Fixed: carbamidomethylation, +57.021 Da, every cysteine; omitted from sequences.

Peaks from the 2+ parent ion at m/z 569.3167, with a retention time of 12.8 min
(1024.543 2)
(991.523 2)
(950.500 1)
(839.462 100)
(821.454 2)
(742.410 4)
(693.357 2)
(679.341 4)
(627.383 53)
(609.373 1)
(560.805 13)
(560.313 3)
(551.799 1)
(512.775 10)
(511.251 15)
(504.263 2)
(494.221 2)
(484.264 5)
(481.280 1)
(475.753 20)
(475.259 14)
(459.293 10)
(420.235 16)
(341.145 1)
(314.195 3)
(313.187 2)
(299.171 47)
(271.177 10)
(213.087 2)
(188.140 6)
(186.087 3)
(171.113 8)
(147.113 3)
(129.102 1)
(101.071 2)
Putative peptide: LGQPDPAPSKK (confident)
PTMs: none
Theoretical neutral mass: 1136.6190 Da
Explained intensity: 97%
Measured neutral mass: 1136.619 Da
Order not shown by the fragments: P6-A7, P8-K10
Matched peaks:
839.462 y8
627.383 y6
299.171 b3
475.753 y9-NH3++
420.235 y8++
511.251 b5
475.259 y9-H2O++
560.805 parent-NH3++
512.775 y10++
459.293 y4
271.177 a3
171.113 b2
484.264 y9++
742.410 y7
679.341 b7
186.087 int(GQ)
147.113 y1
314.195 y6++
560.313 parent-H2O++
821.454 y8-H2O
1024.543 y10
101.071 imm. Q
213.087 int(PD)
494.221 b5-NH3
313.187 int(PSK)
991.523 b10
504.263 y10-NH3++
609.373 y6-H2O
481.280 int(PAPSK)
950.500 y9-NH3
341.145 int(QPD)
129.102 y1-H2O

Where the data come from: Ion dissociation was performed by HCD. No biological sample was used; the peptides were synthesised.